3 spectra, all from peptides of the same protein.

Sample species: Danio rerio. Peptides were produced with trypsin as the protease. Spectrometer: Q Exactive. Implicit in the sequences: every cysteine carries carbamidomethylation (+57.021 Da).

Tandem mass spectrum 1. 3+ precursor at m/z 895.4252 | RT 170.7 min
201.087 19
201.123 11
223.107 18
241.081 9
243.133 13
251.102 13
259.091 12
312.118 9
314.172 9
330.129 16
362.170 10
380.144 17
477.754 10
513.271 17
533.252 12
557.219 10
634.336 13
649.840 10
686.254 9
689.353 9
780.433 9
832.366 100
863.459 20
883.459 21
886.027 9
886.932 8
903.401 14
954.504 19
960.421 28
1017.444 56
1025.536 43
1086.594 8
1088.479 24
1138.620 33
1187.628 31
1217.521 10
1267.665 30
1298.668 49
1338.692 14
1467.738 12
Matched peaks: 533.252 = y4, 832.366 = y7, 903.401 = y8, 960.421 = y9, 1017.444 = y10, 1088.479 = y11, 1217.521 = y12, 883.459 = b8, 954.504 = b9, 477.754 = b9++, 1025.536 = b10, 513.271 = b10++, 1138.620 = b11, 1267.665 = b12, 634.336 = b12++, 1338.692 = b13, 1467.738 = b14, 201.087 = int(EA), 241.081 = int(EE-H2O), 243.133 = int(LE), 259.091 = int(EE), 312.118 = int(EAE-H2O), 314.172 = int(ALE), 330.129 = int(EAE), 557.219 = int(PSDEQ)
First choice: ADLADRLQAALEAEEAGGAPSDEQEK [very strong]

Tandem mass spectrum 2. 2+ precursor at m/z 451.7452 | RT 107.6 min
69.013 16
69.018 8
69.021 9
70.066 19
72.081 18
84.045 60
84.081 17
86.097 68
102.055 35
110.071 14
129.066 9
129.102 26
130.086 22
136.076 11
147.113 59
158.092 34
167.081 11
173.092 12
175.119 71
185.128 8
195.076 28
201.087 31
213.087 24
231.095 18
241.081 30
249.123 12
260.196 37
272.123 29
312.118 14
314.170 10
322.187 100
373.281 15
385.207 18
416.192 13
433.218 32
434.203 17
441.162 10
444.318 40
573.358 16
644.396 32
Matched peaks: 147.113 = y1, 260.196 = y2, 373.281 = y3, 444.318 = y4, 573.358 = y5, 644.396 = y6, 129.102 = y1-H2O, 130.086 = y1-NH3, 241.081 = b2-H2O, 312.118 = b3-H2O, 441.162 = b4-H2O, 102.055 = a1, 231.095 = a2, 272.123 = int(AEA), 314.170 = int(EAL), 385.207 = int(AEAL), 84.045 = immonium E-H2O, 84.081 = immonium K-NH3, 86.097 = immonium L/I
First choice: EEAEALIK [very strong]

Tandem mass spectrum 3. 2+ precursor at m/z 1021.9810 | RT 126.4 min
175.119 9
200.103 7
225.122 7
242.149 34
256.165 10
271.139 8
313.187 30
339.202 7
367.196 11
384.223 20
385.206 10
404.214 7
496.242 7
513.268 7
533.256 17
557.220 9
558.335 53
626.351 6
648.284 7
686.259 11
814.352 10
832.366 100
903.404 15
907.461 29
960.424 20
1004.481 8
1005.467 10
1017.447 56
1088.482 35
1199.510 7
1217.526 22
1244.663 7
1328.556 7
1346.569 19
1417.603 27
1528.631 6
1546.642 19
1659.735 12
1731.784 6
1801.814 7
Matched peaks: 404.214 = y3, 533.256 = y4, 648.284 = y5, 832.366 = y7, 903.404 = y8, 960.424 = y9, 1017.447 = y10, 1088.482 = y11, 1217.526 = y12, 1346.569 = y13, 1417.603 = y14, 1546.642 = y15, 1659.735 = y16, 1801.814 = y18, 242.149 = b2, 313.187 = b3, 384.223 = b4, 626.351 = b6, 814.352 = y7-H2O, 1199.510 = y12-H2O, 1328.556 = y13-H2O, 1528.631 = y15-H2O, 225.122 = b2-NH3, 367.196 = b4-NH3, 200.103 = int(QA), 256.165 = int(AAL), 271.139 = int(QAA), 385.206 = int(AALE), 557.220 = int(PSDEQ), 686.259 = int(PSDEQE)
First choice: LQAALEAEEAGGAPSDEQEK [very strong]

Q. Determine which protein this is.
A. Heterogeneous nuclear ribonucleoprotein U-like protein 1 (hnrnpul1l, A0A8M1RF06).

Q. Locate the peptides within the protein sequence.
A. ADLADRLQAALEAEEAGGAPSDEQEK (30-55), LQAALEAEEAGGAPSDEQEK (36-55), EEAEALIK (643-650).

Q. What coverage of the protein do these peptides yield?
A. A total of 34 of 873 residues (4%).